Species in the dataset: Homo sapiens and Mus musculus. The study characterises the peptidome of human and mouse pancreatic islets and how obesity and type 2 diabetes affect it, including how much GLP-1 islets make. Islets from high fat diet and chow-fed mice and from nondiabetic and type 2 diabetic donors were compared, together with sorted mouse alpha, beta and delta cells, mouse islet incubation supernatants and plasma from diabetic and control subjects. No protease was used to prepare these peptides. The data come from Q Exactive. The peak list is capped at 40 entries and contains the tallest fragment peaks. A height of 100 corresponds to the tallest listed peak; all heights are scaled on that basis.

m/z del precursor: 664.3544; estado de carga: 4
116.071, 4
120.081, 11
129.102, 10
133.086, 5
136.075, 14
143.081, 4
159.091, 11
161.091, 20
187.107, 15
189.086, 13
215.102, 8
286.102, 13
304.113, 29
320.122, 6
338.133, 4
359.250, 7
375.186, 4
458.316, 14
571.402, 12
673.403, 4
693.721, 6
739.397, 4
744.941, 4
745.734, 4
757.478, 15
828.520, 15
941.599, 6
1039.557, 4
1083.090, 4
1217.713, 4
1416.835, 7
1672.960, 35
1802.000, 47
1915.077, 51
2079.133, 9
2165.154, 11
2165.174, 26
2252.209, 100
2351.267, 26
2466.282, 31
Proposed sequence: TSDVSSYLEGQAAKEFIAWLVKGR-(-0.98)
Probability correct: 99%
Theoretical neutral mass: 2653.3864 Da | Error: +0.8 ppm | Explained intensity: 90% | Backbone bonds with an ion: 16 of 23 | Precursor neutral mass: 2653.388 Da | Order taken from the database: T1-S2, S6-Y7, G10-A12, E15-F16, K22-R24
Assignments: y3 359.25, y4 458.32, y5 571.40, y6 757.48, y7 828.52, y8 941.60, y10 1217.71, y11 2+ 673.40, y12 1416.84, y15 1672.96, y16 1802.00, y17 1915.08, y19 2165.17, y19 2+ 1083.09, y20 2252.21, y21 2351.27, y22 2466.28, b2 189.09, b3 304.11, b3-H2O 286.10, a2 161.09, int AA 143.08, int VS 187.11, int DV 215.10, int SSY-H2O 320.12, int SSY 338.13, imm F 120.08, imm Y 136.08, imm W 159.09